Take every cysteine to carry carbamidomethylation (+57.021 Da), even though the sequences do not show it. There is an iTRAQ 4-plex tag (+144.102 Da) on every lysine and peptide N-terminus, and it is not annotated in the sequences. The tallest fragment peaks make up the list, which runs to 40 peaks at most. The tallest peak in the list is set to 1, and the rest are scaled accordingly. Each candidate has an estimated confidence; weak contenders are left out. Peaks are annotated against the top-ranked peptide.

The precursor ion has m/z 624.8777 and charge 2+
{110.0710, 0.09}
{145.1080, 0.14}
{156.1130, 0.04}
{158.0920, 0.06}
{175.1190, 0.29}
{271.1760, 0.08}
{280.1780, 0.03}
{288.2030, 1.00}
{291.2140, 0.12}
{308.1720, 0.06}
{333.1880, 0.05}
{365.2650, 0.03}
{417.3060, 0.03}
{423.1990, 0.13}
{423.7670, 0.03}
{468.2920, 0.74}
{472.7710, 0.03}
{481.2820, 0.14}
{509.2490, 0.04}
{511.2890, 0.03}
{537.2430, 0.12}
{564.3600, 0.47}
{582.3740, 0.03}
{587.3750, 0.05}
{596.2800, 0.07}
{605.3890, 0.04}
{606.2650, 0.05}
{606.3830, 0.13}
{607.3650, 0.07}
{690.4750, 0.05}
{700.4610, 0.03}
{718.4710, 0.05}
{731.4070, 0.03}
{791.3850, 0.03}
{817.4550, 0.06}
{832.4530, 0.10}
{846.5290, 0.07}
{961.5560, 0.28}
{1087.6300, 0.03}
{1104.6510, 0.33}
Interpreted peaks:
175.1190	y1 +R
288.2030	y2 +L
731.4070	y6
832.4530	y7 +T
417.3060	b1 +K
605.3890	b3 +TS
718.4710	b4 +I
846.5290	b5 +Q
423.7670	b5++
961.5560	b6 +D
481.2820	b6++
158.0920	y1-NH3
271.1760	y2-NH3
587.3750	b3-H2O
700.4610	b4-H2O
472.7710	b6-NH3++
690.4750	a4
145.1080	intact tag
Candidate peptides:
1. KTSIQDLR (confidence 0.99)
PTMs: only the fixed ones | Formula: C48[13C]6H97N15[15N]2O16 | Calculated mass: 1247.7441 Da | Precursor mass error: -2.6 ppm | Bonds covered: 7 of 7 | Protein: Adhesion G-protein coupled receptor G2 (Adgrg2, Q8CJ12) | Protein positions: 818-825 | Species: Mus musculus | Observed mass: 1247.741 Da | Stretches of unproven order: none

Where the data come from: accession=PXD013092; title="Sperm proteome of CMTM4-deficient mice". Taxonomy: Mus musculus. Conditions of this sample: material: sperm; itraq mix: Cmtm4 knockout and wild type. The protease used was trypsin. Instrument: Q Exactive.